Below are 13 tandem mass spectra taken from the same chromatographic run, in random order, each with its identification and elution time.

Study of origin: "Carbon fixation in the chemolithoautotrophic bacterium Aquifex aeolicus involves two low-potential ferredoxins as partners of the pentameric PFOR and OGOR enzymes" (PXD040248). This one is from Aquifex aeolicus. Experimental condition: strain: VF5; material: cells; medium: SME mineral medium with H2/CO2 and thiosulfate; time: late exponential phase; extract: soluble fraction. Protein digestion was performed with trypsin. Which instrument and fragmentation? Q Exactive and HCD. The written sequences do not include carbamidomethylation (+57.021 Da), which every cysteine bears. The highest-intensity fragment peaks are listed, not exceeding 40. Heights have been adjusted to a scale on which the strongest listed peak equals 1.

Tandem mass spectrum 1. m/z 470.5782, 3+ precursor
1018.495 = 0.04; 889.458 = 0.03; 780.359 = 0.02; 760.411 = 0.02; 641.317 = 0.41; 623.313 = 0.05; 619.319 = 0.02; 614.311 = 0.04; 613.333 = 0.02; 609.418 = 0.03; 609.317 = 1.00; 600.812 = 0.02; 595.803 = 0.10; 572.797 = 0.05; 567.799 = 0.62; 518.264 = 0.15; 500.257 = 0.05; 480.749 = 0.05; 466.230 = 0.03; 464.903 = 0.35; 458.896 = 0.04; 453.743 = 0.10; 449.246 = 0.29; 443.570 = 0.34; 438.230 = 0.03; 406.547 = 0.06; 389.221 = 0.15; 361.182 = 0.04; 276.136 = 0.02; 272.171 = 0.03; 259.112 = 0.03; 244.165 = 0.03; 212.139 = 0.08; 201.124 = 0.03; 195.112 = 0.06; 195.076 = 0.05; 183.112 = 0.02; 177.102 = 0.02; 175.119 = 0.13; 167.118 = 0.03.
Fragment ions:
y1 175.119
b2-CH4SO 212.139
b2-NH3 259.112
b2 276.136
y3 361.182
y6++ 389.221
p-CH4SO+++ 449.246
y7++ 453.743
p-NH3+++ 464.903
y4-NH3 500.257
y8++ 518.264
y9++ 567.799
y10-CH4SO++ 609.317
y10++ 641.317
y6-NH3 760.411
b6 780.359
y7-NH3 889.458
y8-NH3 1018.495
Sequence: KM[Oxidation]VEEFIRGER, 99%
Elution time: 44.2 minutes

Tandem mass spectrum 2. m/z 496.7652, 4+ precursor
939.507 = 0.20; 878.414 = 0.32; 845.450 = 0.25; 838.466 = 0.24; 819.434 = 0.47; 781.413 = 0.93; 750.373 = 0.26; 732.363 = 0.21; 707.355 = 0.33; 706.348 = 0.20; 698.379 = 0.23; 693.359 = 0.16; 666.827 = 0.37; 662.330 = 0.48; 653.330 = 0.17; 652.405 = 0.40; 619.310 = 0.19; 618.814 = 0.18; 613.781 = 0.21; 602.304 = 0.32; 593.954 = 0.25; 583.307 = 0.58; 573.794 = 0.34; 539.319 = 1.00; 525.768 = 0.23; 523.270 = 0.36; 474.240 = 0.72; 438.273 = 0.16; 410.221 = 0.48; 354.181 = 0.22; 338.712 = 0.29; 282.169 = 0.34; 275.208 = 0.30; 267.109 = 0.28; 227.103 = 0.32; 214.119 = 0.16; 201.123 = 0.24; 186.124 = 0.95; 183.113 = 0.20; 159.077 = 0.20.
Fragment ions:
int(TG) 159.077
int(PE) 227.103
b2 267.109
y2 275.208
b7++ 410.221
y3 438.273
b9++ 523.270
y4 539.319
b10++ 573.794
y10++ 583.307
b11++ 602.304
y5 652.405
b12++ 666.827
b7 819.434
y7 838.466
y8 939.507
Sequence: HEKPVLDPETGEITYKK, 99%
Elution time: 57.3 minutes

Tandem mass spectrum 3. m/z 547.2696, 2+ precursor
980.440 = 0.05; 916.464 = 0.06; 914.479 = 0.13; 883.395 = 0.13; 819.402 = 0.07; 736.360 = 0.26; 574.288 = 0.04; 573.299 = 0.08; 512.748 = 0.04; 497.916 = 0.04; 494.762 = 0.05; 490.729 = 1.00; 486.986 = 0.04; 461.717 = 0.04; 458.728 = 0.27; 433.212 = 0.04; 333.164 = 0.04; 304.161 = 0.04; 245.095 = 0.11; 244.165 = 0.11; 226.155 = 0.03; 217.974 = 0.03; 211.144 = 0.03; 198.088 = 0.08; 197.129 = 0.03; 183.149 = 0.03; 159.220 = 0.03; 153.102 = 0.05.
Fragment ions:
a2 183.149
b2 211.144
y2-H2O 226.155
y2 244.165
int(PM[Oxidation]) 245.095
y8-CH4SO++ 458.728
y8++ 490.729
y5 573.299
y6 736.360
y7-CH4SO 819.402
y7 883.395
y8 980.440
Sequence: IPM[Oxidation]YSQNPK, 99%
Elution time: 40.1 minutes

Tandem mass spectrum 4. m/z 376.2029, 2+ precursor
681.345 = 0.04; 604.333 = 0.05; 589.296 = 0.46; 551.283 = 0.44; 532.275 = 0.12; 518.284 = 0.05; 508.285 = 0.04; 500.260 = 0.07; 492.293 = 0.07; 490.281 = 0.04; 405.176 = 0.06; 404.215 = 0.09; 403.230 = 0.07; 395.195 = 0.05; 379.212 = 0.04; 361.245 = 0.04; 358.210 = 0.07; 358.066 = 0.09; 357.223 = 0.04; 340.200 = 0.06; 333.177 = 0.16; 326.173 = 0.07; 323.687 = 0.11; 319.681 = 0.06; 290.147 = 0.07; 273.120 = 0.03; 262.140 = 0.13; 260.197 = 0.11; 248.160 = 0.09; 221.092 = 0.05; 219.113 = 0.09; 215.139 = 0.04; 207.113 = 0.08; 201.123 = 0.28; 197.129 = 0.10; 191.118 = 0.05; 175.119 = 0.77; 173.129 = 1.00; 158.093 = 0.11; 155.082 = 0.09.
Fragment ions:
a2 173.129
b2 201.123
y2 262.140
y3 333.177
y4 404.215
int(FAAD) 405.176
y5 551.283
Sequence: TVFAADK, 98%
Elution time: 21.9 minutes

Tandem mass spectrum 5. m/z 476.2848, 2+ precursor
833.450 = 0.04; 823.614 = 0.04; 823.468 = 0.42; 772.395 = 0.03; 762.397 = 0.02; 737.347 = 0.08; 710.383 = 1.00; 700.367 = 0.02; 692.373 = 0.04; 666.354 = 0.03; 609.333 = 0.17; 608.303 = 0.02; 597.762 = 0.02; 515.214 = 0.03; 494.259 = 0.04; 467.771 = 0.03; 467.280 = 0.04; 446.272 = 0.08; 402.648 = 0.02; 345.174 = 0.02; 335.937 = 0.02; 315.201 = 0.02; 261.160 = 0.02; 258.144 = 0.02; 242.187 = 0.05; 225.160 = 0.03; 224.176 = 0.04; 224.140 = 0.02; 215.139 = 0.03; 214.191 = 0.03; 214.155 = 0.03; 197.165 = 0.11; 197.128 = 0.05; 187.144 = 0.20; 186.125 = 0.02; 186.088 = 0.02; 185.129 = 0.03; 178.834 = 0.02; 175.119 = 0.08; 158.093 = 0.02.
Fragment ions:
y1-NH3 158.093
y1 175.119
int(LA) 185.129
int(IT-CO) 187.144
int(IT-H2O) 197.128
a2 214.191
int(IT) 215.139
b2-H2O 224.176
b2-NH3 225.160
b2 242.187
y4 446.272
p-H2O++ 467.280
p-NH3++ 467.771
y5 609.333
y6-H2O 692.373
y6 710.383
y7 823.468
Sequence: KITYSLAR, 99%
Elution time: 37.6 minutes

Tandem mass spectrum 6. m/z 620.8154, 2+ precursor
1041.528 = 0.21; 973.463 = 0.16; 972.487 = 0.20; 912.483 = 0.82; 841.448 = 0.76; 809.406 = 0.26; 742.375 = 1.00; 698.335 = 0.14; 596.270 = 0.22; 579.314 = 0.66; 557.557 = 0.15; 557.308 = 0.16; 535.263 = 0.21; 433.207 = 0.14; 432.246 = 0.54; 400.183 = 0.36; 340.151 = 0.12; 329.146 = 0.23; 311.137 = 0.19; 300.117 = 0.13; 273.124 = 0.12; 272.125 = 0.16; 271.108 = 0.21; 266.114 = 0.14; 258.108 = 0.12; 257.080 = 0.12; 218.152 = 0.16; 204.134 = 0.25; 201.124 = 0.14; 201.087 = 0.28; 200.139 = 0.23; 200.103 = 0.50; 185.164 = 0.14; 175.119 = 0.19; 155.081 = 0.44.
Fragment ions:
b3 200.103
int(AE) 201.087
int(GAE) 258.108
int(AEA) 272.125
b4-H2O 311.137
b4 329.146
b5 400.183
y4 432.246
int(FGLD) 433.207
y5 579.314
y6 742.375
y7 841.448
y8 912.483
y9 1041.528
Sequence: AGAEAVYFGLDK, 99%
Elution time: 95.4 minutes

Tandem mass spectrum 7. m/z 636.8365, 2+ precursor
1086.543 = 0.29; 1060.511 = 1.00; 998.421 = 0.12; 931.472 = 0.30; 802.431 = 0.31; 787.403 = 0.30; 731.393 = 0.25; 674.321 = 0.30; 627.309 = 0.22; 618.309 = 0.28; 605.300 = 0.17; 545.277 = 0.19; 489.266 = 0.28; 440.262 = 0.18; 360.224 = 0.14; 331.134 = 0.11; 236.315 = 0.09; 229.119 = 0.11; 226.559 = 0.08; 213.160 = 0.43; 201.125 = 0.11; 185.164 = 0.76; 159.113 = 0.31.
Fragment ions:
a2 185.164
int(VE-CO) 201.125
b2 213.160
int(VE) 229.119
y4 360.224
y5 489.266
y6 618.309
y7 731.393
y8 802.431
y9 931.472
y10 1060.511
Sequence: IVEEALEEGGVK, 99%
Elution time: 75.2 minutes

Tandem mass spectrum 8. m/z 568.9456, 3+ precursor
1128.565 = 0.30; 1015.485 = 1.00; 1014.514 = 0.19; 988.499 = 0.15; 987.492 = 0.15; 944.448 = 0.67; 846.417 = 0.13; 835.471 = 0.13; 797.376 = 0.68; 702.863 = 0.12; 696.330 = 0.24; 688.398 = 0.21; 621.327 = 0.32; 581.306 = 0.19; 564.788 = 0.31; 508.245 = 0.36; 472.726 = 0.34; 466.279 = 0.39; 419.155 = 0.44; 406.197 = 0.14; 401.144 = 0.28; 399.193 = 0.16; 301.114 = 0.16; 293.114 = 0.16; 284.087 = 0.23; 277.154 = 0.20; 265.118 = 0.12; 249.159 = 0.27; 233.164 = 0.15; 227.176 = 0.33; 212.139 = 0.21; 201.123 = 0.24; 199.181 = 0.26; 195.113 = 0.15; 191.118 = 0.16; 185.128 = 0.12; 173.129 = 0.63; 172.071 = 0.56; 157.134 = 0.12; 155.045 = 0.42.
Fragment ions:
b2-NH3 155.045
int(LA-CO) 157.134
b2 172.071
int(LA) 185.128
int(LL-CO) 199.181
int(LL) 227.176
int(YL-CO) 249.159
int(EY-CO) 265.118
int(YL) 277.154
b3-NH3 284.087
int(EY) 293.114
b3 301.114
y6++ 399.193
int(EYL) 406.197
y3 466.279
y7++ 472.726
y8++ 508.245
y9++ 564.788
y4 581.306
y10++ 621.327
y5 696.330
y11++ 702.863
y6 797.376
y7 944.448
y8 1015.485
y9 1128.565
Sequence: GNEYLLAFTDDYRK, 99%
Elution time: 113.0 minutes

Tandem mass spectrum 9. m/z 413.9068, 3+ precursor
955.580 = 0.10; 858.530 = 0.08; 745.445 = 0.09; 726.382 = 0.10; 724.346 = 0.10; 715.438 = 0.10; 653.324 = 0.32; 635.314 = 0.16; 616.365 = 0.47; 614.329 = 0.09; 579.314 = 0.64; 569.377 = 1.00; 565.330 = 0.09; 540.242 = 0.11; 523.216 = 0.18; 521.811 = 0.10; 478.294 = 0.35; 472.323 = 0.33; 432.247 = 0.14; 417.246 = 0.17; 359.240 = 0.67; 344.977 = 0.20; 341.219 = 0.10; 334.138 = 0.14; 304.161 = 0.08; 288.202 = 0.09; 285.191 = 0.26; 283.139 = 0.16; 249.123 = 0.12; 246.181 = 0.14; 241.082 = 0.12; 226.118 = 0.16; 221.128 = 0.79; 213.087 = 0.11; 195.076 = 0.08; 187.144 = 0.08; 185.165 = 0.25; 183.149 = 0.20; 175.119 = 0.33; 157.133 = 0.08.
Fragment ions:
y1 175.119
b2-H2O 241.082
y5++ 285.191
y2 288.202
y3 359.240
y4 472.323
b5-H2O 540.242
y5 569.377
b6-H2O 653.324
Sequence: EEGNKLPIAIR, 99%
Elution time: 64.8 minutes

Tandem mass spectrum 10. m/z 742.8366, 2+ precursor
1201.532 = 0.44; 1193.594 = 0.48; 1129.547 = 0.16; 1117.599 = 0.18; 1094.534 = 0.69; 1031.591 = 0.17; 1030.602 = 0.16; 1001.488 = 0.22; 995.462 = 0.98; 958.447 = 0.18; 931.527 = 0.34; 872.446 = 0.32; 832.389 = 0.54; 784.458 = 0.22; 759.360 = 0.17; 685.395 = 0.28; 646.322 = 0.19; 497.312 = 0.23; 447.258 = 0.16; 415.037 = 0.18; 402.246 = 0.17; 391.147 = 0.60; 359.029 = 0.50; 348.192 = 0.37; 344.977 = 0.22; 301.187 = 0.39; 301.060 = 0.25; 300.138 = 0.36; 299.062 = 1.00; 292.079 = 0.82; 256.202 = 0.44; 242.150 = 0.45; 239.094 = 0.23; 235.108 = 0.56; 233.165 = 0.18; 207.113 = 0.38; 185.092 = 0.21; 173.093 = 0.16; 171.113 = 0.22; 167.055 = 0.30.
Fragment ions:
b2 292.079
b3 391.147
y3 402.246
y5 646.322
y6 832.389
y7 995.462
y8 1094.534
y9 1193.594
Sequence: MCVVYWEDINR, 99%
Elution time: 118.5 minutes

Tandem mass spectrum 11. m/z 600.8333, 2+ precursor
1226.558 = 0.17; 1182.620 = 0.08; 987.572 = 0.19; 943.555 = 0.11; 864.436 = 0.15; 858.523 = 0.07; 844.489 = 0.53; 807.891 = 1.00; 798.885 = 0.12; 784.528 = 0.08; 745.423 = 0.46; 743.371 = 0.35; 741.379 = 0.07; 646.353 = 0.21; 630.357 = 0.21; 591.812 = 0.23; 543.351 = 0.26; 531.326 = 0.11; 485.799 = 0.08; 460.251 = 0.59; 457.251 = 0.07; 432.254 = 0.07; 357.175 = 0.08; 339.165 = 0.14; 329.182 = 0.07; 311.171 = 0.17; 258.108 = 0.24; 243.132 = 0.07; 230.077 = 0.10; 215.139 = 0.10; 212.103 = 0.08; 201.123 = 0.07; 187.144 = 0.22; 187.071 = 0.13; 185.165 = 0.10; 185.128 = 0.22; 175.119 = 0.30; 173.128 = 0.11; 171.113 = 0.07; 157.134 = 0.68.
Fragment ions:
y1 175.119
b2 187.071
b3 258.108
a4 329.182
b4-H2O 339.165
b4 357.175
y4 432.254
y5 531.326
y6 646.353
y7 745.423
y8 844.489
y9 943.555
Sequence: EGAVVVDVGISR, 99%
Elution time: 84.5 minutes

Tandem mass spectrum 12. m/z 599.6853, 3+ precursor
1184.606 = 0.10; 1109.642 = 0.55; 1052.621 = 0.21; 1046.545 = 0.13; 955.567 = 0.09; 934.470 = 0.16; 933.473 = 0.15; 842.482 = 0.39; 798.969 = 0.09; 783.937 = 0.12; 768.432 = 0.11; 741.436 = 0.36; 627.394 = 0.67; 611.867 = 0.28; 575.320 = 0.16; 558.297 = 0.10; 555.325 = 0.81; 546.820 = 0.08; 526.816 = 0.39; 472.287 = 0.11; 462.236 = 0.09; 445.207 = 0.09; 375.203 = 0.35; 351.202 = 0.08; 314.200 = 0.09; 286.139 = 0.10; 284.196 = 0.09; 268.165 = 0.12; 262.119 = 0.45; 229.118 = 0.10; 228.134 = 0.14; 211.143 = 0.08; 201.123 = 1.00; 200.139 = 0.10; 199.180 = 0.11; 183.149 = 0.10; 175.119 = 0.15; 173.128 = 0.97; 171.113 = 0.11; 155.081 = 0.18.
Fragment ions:
int(GP) 155.081
int(IG) 171.113
a2 173.128
y1 175.119
int(PL-CO) 183.149
int(NL-CO) 200.139
b2 201.123
int(PL) 211.143
int(NL) 228.134
int(FN) 262.119
int(IGP) 268.165
int(LIG) 284.196
y6++ 314.200
int(IFN) 375.203
b4-NH3 445.207
b4 462.236
y10++ 526.816
y11++ 555.325
b5-NH3 558.297
b5 575.320
y12++ 611.867
y6 627.394
y7 741.436
y15++ 798.969
b8 842.482
b9 955.567
y10 1052.621
y11 1109.642
Sequence: SIFNLIGPLTNPAGVKR, 99%
Elution time: 130.3 minutes

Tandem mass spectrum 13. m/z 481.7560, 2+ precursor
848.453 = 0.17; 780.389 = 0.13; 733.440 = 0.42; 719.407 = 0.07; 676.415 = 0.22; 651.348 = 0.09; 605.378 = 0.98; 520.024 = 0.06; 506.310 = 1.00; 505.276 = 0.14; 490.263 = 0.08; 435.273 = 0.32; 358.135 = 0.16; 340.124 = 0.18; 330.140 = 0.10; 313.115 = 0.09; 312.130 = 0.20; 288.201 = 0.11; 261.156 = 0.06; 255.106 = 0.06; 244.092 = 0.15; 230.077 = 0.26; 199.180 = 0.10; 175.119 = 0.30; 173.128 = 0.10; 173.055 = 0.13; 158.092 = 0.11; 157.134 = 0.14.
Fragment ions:
y1-NH3 158.092
int(GD) 173.055
y1 175.119
b3 230.077
int(DGA) 244.092
y2 288.201
a5 330.140
b5-H2O 340.124
b5 358.135
y3 435.273
y4 506.310
y5 605.378
y6 676.415
y7 733.440
y8 848.453
Sequence: GGDGAVAFLR, 99%
Elution time: 75.4 minutes